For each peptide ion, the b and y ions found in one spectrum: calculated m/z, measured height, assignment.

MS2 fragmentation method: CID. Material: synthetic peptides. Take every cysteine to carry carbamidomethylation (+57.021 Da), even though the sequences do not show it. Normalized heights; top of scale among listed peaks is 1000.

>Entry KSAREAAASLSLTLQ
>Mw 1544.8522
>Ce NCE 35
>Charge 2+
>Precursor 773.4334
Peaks
260.160[53] = y(2)
287.171[3] = b(3)
361.208[34] = y(3)
393.217[8] = b(8)++
443.272[33] = b(4)
474.292[34] = y(4)
493.275[40] = b(10)++
536.791[55] = b(11)++
561.324[52] = y(5)
572.315[36] = b(5)
593.333[127] = b(12)++
630.351[63] = y(12)++
643.857[357] = b(13)++
665.870[27] = y(13)++
674.408[42] = y(6)
700.399[1000] = b(14)++
709.386[129] = y(14)++
714.389[136] = b(7)
761.440[61] = y(7)
785.426[183] = b(8)
832.477[22] = y(8)
872.458[80] = b(9)
903.515[23] = y(9)
974.552[46] = y(10)
985.543[228] = b(10)
1072.575[66] = b(11)
1103.594[17] = y(11)
1185.659[216] = b(12)
1259.695[5] = y(12)
1286.706[102] = b(13)
1330.733[13] = y(13)
1399.790[99] = b(14)
1417.765[43] = y(14)
END

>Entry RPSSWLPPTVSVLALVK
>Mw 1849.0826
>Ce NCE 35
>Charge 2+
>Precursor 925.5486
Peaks
341.193[17] = b(3)
359.265[44] = y(3)
428.225[17] = b(4)
430.302[89] = y(4)
461.251[21] = b(8)++
465.305[19] = y(9)++
511.775[37] = b(9)++
543.386[95] = y(5)
561.309[103] = b(10)++
562.358[56] = y(11)++
604.825[120] = b(11)++
614.305[34] = b(5)
642.455[17] = y(6)
654.359[122] = b(12)++
710.901[452] = b(13)++
711.940[18] = y(13)++
727.389[608] = b(6)
729.487[76] = y(7)
746.420[1000] = b(14)++
755.456[43] = y(14)++
798.972[40] = y(15)++
802.962[408] = b(15)++
824.441[101] = b(7)
828.555[34] = y(8)
847.498[62] = y(16)++
852.496[254] = b(16)++
1022.542[64] = b(9)
1026.656[52] = y(10)
1121.610[172] = b(10)
1123.708[200] = y(11)
1208.642[97] = b(11)
1236.793[96] = y(12)
1420.795[254] = b(13)
1422.872[62] = y(13)
1491.832[205] = b(14)
1509.904[99] = y(14)
1604.916[320] = b(15)
1703.984[136] = b(16)
END

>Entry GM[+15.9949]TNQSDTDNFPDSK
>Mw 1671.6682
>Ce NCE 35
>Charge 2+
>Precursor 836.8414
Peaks
306.112[12] = b(3)
349.172[22] = y(3)
420.155[26] = b(4)
446.225[1000] = y(4)
548.213[29] = b(5)
593.293[245] = y(5)
635.245[34] = b(6)
707.336[223] = y(6)
734.813[164] = y(13)++
750.272[66] = b(7)
808.331[31] = y(14)++
822.363[108] = y(7)
851.320[34] = b(8)
923.411[145] = y(8)
966.347[118] = b(9)
1038.438[128] = y(9)
1080.390[94] = b(10)
1125.469[308] = y(10)
1227.458[662] = b(11)
1253.528[92] = y(11)
1367.571[129] = y(12)
1439.538[160] = b(13)
1468.619[48] = y(13)
1526.570[14] = b(14)
END

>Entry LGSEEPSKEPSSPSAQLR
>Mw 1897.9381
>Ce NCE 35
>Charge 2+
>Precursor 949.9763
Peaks
288.203[6] = y(2)
387.187[8] = b(4)
416.262[15] = y(3)
479.230[2] = b(9)++
487.299[16] = y(4)
516.230[28] = b(5)
536.275[11] = y(10)++
571.272[9] = b(11)++
574.331[12] = y(5)
600.323[24] = y(11)++
613.283[13] = b(6)
643.839[12] = y(12)++
663.315[4] = b(13)++
671.383[192] = y(6)
692.365[283] = y(13)++
700.315[22] = b(7)
706.831[6] = b(14)++
742.349[6] = b(15)++
756.886[84] = y(14)++
758.416[83] = y(7)
806.378[8] = b(16)++
821.408[26] = y(15)++
828.410[101] = b(8)
845.448[47] = y(8)
862.921[9] = b(17)++
864.924[91] = y(16)++
893.434[68] = y(17)++
942.500[1000] = y(9)
957.452[34] = b(9)
1054.505[42] = b(10)
1071.543[454] = y(10)
1141.537[23] = b(11)
1199.638[78] = y(11)
1228.569[58] = b(12)
1286.670[38] = y(12)
1325.622[3] = b(13)
1383.723[388] = y(13)
1412.654[5] = b(14)
1483.691[9] = b(15)
1512.765[22] = y(14)
1611.750[6] = b(16)
1641.808[3] = y(15)
1724.834[25] = b(17)
END

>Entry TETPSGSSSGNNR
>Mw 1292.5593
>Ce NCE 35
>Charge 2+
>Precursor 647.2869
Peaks
231.098[141] = b(2)
317.649[60] = y(6)++
332.145[231] = b(3)
403.205[22] = y(3)
481.718[591] = y(10)++
532.242[1000] = y(11)++
573.251[87] = b(6)
596.763[43] = y(12)++
634.290[31] = y(6)
721.322[64] = y(7)
778.344[141] = y(8)
834.348[20] = b(9)
865.376[41] = y(9)
891.369[18] = b(10)
962.429[590] = y(10)
1063.476[121] = y(11)
END

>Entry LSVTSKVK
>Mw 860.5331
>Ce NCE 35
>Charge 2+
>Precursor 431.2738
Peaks
147.113[59] = y(1)
201.123[337] = b(2)
231.158[3] = y(4)++
246.181[56] = y(2)
281.682[10] = y(5)++
300.192[23] = b(3)
331.216[358] = y(6)++
358.221[12] = b(7)++
374.732[427] = y(7)++
401.239[97] = b(4)
461.308[304] = y(4)
488.271[21] = b(5)
562.356[1000] = y(5)
616.366[41] = b(6)
661.424[996] = y(6)
715.435[162] = b(7)
748.456[392] = y(7)
END

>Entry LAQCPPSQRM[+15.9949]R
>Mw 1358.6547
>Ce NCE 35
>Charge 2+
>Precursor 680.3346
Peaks
313.187[157] = b(3)
322.154[29] = y(2)
395.703[16] = y(6)++
444.229[180] = y(7)++
473.218[321] = b(4)
478.255[4] = y(3)
524.245[129] = y(8)++
570.270[139] = b(5)
588.274[1000] = y(9)++
593.279[47] = b(10)++
667.323[16] = b(6)
754.355[45] = b(7)
790.399[29] = y(6)
882.414[19] = b(8)
887.452[170] = y(7)
1038.515[154] = b(9)
1047.482[29] = y(8)
1185.550[108] = b(10)
END

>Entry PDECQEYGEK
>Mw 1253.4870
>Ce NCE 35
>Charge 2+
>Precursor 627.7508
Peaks
213.087[335] = b(2)
276.155[35] = y(2)
333.177[395] = y(3)
342.130[329] = b(3)
377.174[2] = y(6)++
457.190[17] = y(7)++
496.240[887] = y(4)
502.160[204] = b(4)
521.711[48] = y(8)++
579.224[47] = y(9)++
630.219[8] = b(5)
753.341[415] = y(6)
759.261[366] = b(6)
913.372[765] = y(7)
922.325[229] = b(7)
979.346[67] = b(8)
1042.415[1000] = y(8)
1108.389[312] = b(9)
1157.442[745] = y(9)
END

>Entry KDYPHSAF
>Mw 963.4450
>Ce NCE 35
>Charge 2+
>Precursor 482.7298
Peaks
166.086[185] = y(1)
237.123[105] = y(2)
244.129[85] = b(2)
252.626[2] = b(4)++
321.156[135] = b(5)++
324.155[101] = y(3)
364.672[363] = b(6)++
400.190[1000] = b(7)++
407.193[186] = b(3)
461.214[141] = y(4)
504.245[25] = b(4)
558.267[260] = y(5)
641.304[307] = b(5)
721.330[191] = y(6)
728.336[88] = b(6)
799.373[106] = b(7)
836.357[326] = y(7)
END

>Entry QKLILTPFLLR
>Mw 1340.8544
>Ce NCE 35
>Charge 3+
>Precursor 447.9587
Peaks
175.119[4] = y(1)
185.626[1] = b(3)++
201.147[1] = y(3)++
242.168[1] = b(4)++
257.161[1] = b(2)
274.681[1] = y(4)++
288.203[17] = y(2)
298.710[12] = b(5)++
323.208[1000] = y(5)++
349.234[231] = b(6)++
370.245[1] = b(3)
373.732[117] = y(6)++
397.760[15] = b(7)++
401.287[42] = y(3)
430.274[8] = y(7)++
471.295[22] = b(8)++
483.329[5] = b(4)
486.816[1] = y(8)++
527.837[15] = b(9)++
543.358[3] = y(9)++
548.355[43] = y(4)
584.379[36] = b(10)++
596.413[32] = b(5)
645.408[338] = y(5)
697.461[209] = b(6)
746.456[13] = y(6)
794.513[1] = b(7)
859.540[1] = y(7)
972.624[1] = y(8)
1054.666[1] = b(9)
END

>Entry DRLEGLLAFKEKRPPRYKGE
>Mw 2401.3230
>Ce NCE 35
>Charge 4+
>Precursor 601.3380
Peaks
193.113[1] = b(3)++
205.082[9] = y(2)
250.470[4] = y(6)+++
272.135[21] = b(2)
286.145[7] = b(5)++
333.177[6] = y(3)
342.687[19] = b(6)++
375.201[4] = y(6)++
377.552[10] = y(9)+++
385.219[35] = b(3)
399.229[42] = b(7)++
423.727[31] = y(7)++
434.748[17] = b(8)++
463.265[78] = y(11)+++
467.601[10] = b(12)+++
496.240[18] = y(4)
501.778[63] = y(8)++
508.282[21] = b(9)++
512.288[318] = y(12)+++
514.262[89] = b(4)
519.635[64] = b(13)+++
535.967[278] = y(13)+++
551.986[117] = b(14)+++
565.825[577] = y(9)++
571.283[178] = b(5)
572.330[34] = b(10)++
584.337[43] = b(15)+++
630.346[506] = y(10)++
630.363[506] = y(16)+++
636.851[149] = b(11)++
652.341[24] = y(5)
684.367[518] = b(6)
694.394[571] = y(11)++
700.898[112] = b(12)++
733.423[40] = b(18)+++
749.394[21] = y(6)
752.431[158] = b(19)+++
767.928[854] = y(12)++
778.949[38] = b(13)++
797.452[247] = b(7)
803.447[1000] = y(13)++
827.475[224] = b(14)++
846.447[91] = y(7)
859.989[247] = y(14)++
868.489[218] = b(8)
916.531[9] = y(15)++
945.041[16] = y(16)++
1002.548[4] = y(8)
1009.563[10] = y(17)++
1015.557[86] = b(9)
1035.584[1] = b(17)++
1130.643[3] = y(9)
1143.652[8] = b(10)
1272.695[1] = b(11)
1534.849[1] = y(12)
END

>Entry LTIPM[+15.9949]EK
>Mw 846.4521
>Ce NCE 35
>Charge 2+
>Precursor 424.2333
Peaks
147.113[6] = y(1)
215.139[342] = b(2)
260.625[2] = y(4)++
276.155[6] = y(2)
317.167[105] = y(5)++
328.223[28] = b(3)
367.691[8] = y(6)++
520.244[1000] = y(4)
572.311[2] = b(5)
633.328[898] = y(5)
701.354[7] = b(6)
734.375[111] = y(6)
END